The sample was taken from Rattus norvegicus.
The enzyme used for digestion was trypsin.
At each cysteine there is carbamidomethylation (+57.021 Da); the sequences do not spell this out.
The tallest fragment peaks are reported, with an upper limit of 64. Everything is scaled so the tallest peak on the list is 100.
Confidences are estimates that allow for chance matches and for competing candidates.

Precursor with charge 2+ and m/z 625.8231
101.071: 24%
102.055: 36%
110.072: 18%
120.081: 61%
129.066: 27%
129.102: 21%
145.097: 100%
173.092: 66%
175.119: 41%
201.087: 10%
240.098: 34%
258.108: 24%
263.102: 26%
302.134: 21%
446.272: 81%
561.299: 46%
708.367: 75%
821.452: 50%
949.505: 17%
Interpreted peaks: 175.119 is y1; 446.272 is y4; 561.299 is y5; 708.367 is y6; 821.452 is y7; 949.505 is y8; 173.092 is b2; 302.134 is b3; 145.097 is a2; 201.087 is int. AE; 240.098 is int. EQ-H2O; 258.108 is int. EQ; 263.102 is int. FD; 101.071 is immonium Q; 102.055 is immonium E; 120.081 is immonium F
Match: TAEQLFDASLR
Probability correct: 99%
Elemental formula: C54H87N15O19
Precursor error: +1.1 ppm
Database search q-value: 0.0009
Stretches of unproven order: T1-A2, A8-L10